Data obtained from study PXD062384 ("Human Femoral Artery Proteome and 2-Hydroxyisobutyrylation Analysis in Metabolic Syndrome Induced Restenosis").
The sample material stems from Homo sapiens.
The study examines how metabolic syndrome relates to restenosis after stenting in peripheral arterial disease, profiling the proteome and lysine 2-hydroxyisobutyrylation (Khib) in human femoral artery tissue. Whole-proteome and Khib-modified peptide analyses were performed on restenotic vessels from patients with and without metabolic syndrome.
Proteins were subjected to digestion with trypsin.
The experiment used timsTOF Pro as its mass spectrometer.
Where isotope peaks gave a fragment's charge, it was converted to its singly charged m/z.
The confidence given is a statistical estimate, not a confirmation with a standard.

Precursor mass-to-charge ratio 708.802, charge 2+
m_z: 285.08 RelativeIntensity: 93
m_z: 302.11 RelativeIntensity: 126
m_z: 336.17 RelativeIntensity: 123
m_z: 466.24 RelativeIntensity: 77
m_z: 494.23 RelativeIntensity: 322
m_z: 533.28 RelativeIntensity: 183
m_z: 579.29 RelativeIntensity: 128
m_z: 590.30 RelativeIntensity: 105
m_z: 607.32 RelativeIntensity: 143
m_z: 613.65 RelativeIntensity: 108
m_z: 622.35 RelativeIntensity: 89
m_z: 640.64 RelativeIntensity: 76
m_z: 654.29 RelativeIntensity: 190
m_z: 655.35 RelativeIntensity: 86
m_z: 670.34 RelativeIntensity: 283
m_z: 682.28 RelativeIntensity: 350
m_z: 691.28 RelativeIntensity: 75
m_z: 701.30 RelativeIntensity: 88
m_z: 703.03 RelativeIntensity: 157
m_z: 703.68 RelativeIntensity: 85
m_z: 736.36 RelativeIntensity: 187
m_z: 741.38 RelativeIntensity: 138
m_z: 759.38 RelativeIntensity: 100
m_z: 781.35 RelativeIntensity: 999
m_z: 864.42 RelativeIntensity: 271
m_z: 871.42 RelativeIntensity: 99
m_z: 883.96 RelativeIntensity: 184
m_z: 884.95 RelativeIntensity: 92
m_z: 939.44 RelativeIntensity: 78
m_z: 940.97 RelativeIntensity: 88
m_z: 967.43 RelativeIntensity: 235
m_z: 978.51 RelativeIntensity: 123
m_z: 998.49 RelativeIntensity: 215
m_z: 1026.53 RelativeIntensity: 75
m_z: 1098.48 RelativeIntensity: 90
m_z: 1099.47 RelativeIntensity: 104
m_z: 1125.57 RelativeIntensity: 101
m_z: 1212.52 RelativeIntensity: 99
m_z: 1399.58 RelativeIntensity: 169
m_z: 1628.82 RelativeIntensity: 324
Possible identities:
1. HGTDDGVVWMNW - 0.80
2. something unlisted - 0.20
Measured neutral mass: 1415.589 Da
Identified fragments: 302.11 -> y2-NH3; 654.29 -> a7; 682.28 -> b7; 781.35 -> b8; 967.43 -> b9; 1098.48 -> b10; 1212.52 -> b11